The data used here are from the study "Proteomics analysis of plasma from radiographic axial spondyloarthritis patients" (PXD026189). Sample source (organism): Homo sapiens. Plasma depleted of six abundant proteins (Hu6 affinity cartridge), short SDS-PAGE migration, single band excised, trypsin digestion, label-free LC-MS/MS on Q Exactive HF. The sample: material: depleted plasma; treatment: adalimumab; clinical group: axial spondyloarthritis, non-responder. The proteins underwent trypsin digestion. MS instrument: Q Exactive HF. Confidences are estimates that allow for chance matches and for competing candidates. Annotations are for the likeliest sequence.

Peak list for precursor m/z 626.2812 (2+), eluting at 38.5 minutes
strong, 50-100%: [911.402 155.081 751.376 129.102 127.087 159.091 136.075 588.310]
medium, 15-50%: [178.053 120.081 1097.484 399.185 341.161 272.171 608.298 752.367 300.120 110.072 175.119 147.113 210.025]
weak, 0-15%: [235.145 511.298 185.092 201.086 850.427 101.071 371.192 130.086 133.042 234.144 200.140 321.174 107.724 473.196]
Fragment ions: 175.119 [y1 +R], 272.171 [y2 +P], 588.310 [y5 +TTN], 751.376 [y6 +Y], 911.402 [y7 +C[+57.0215]], 1097.484 [y8 +W], 155.081 [b2 +GP], 341.161 [b3 +W], 127.087 [a2], 133.042 [Imm-C(cam)], 136.075 [Imm-Y], 159.091 [Imm-W]
Best candidate: GPWC[+57.0215]YTTNPR, almost certain, 99%
Modified residues: carbamidomethylation on C4 | Error: -1.9 ppm | Intensity explained: 59% | Cleavages seen: 6 of 9 | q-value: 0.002 | Species: Homo sapiens